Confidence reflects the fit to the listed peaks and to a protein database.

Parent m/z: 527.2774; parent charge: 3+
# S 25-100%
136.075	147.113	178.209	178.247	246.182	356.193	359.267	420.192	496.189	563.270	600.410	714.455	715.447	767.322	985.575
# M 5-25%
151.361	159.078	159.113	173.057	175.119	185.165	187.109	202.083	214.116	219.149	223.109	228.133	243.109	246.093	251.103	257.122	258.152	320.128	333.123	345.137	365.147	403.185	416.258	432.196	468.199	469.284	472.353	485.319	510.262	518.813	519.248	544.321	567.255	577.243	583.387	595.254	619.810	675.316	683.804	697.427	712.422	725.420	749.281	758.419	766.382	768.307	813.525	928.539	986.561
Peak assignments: 147.113 y1+ +K, 246.182 y2+ +V, 359.267 y3+ +L, 472.353 y4+ +I, 600.410 y5+ +Q, 714.455 y6+ +N, 813.525 y7+ +V, 928.539 y8+ +D, 985.575 y9+ +G, 251.103 b2+ +YS, 365.147 b4+ +GG, 496.189 b5+ +M, 595.254 b6+ +V, 583.387 y5-NH3+, 697.427 y6-NH3+, 577.243 b6-H2O+, 223.109 a2+, 173.057 int GD, 202.083 int SGG, 243.109 int NQ, 246.093 int GGM, 333.123 int SGGM, 356.193 int NQI, 136.075 imm(Y)
Ranked matches:
* YSGGMVGDVNQILVK (99%)
Modified residues: none; Molecular formula: C69H114N18O22S; Bonds covered: 12 of 14; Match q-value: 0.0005; Neutral mass: 1578.810 Da; Order taken from the database: Y1-S2

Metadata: The sample was taken from Pyropia haitanensis. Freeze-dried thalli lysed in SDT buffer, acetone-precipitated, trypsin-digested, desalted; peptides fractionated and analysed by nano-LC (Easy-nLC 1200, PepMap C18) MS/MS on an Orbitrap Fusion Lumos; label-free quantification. Sample details: material: thalli; treatment: desiccation to 5% relative water content. Enzymatic digestion was performed using trypsin. How were the spectra acquired? On Orbitrap Fusion Lumos, using HCD.